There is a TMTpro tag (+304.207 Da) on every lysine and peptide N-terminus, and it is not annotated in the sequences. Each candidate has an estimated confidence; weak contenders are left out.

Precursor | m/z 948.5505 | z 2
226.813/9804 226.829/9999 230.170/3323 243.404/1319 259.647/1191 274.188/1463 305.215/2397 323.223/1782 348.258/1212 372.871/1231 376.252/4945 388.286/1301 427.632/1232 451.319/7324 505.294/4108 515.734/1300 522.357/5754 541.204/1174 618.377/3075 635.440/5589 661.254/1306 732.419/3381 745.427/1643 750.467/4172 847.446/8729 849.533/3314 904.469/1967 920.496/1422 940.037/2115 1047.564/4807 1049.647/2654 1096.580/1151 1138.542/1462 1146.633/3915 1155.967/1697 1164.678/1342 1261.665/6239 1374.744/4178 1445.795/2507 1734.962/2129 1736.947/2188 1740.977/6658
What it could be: {"AELNDTVVDIAK": "99%"}
Elemental formula: C71[13C]14H144N16[15N]4O27
Error: +0.2 ppm
Backbone bonds with an ion: 10 of 11
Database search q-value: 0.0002
Precursor neutral mass: 1895.086 Da
Ions assigned:
305.215 whole tag
348.258 a1
376.252 b1
451.319 y1
505.294 b2
522.357 y2
618.377 b3
635.440 y3
732.419 b4
750.467 y4
847.446 b5
849.533 y5
940.037 prec-NH3++
1047.564 b7
1049.647 y7
1146.633 b8
1164.678 y8
1261.665 b9
1374.744 b10

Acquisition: Digestion protease: trypsin. What were the spectra measured on? Orbitrap Fusion Lumos.